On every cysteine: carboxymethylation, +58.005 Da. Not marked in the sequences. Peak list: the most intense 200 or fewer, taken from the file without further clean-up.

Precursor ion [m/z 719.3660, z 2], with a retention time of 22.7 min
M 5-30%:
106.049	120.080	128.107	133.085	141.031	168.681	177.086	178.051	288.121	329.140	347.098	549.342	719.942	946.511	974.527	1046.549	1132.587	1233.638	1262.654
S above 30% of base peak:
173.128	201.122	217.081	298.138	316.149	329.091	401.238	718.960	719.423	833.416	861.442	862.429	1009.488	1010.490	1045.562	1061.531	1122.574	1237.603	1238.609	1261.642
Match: VTDIFERIASEAS
Confidence in the match: 99%
Mods: none | Elemental formula: C62H100N16O23 | Precursor error: +1.9 ppm | Explained intensity: 64% | Bonds covered: 10 of 12 | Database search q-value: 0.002 | From protein: Histone H2B type 1-A (H2BC1, Q96A08) | Species: Homo sapiens | Neutral mass: 1436.717 Da | Stretches of unproven order: V1-T2, E6-R7
Fragment assignments: y1+ = 106.05 | F immonium = 120.08 | a2+ = 173.13 | y2+ = 177.09 | b2+ = 201.12 | int TD = 217.08 | y3-H2O+ = 288.12 | b3-H2O+ = 298.14 | b3+ = 316.15 | b7+ = 861.44 | y8+ = 862.43 | b8+ = 974.53 | y9+ = 1009.49 | y9+ iso1 = 1010.49 | b9+ = 1045.56 | y10+ = 1122.57 | b10+ = 1132.59 | a11+ = 1233.64 | y11+ = 1237.60 | y11+ iso1 = 1238.61 | b11+ = 1261.64 | b11+ iso1 = 1262.65

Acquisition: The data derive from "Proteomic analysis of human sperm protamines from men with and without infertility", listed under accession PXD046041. The sample was obtained from Homo sapiens. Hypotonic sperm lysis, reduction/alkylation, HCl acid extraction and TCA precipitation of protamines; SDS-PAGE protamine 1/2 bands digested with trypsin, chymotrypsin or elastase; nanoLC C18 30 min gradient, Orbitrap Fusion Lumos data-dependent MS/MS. Recorded for this sample: material: sperm; extract: acid-extracted protamines, gel bands of protamine 1 and 2. Enzyme used for proteolysis: chymotrypsin. What were the spectra measured on? Orbitrap Fusion Lumos.